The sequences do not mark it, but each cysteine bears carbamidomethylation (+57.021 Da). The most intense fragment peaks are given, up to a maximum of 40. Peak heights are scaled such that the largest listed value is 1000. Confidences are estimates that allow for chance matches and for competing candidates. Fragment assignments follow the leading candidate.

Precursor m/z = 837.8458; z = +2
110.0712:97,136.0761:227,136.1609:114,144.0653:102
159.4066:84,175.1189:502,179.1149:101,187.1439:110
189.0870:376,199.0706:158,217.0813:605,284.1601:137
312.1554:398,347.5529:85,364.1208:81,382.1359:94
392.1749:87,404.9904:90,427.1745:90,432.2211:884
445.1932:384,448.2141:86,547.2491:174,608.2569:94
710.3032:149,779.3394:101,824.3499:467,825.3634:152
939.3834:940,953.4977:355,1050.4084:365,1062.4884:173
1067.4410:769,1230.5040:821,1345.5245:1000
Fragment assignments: 175.1189: y1; 432.2211: y4; 547.2491: y5; 710.3032: y6; 824.3499: y7; 939.3834: y8; 1067.4410: y9; 1230.5040: y10; 1345.5245: y11; 217.0813: b2; 445.1932: b4; 608.2569: b5; 1050.4084: y9-NH3; 199.0706: b2-H2O; 312.1554: b3-H2O; 189.0870: a2; 136.0761: Imm-Y
Candidates:
1. DTIDYQDNYDGAER	firm, 99%
Modifications: none; Bonds covered: 10 of 13; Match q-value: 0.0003; Observed mass: 1673.677 Da; Residues the ladder does not order: D1-T2, G11-E13

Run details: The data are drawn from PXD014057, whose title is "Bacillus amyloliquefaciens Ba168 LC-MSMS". The material is from Bacillus amyloliquefaciens. Culture supernatant proteins precipitated with ammonium sulfate, FASP digestion with trypsin, C18 desalting; nanoLC-MS/MS on C18 (60 min gradient) with Q Exactive, positive mode, data-dependent top10 HCD. Sample conditions: strain: Ba168 (CGMCC 6462); material: culture supernatant proteins; medium: inorganic nitrogen medium (glucose, ammonium sulfate); time: 72 h; extract: ammonium sulfate precipitate, tryptic digest. Digestion enzyme: trypsin. Data were collected on Q Exactive.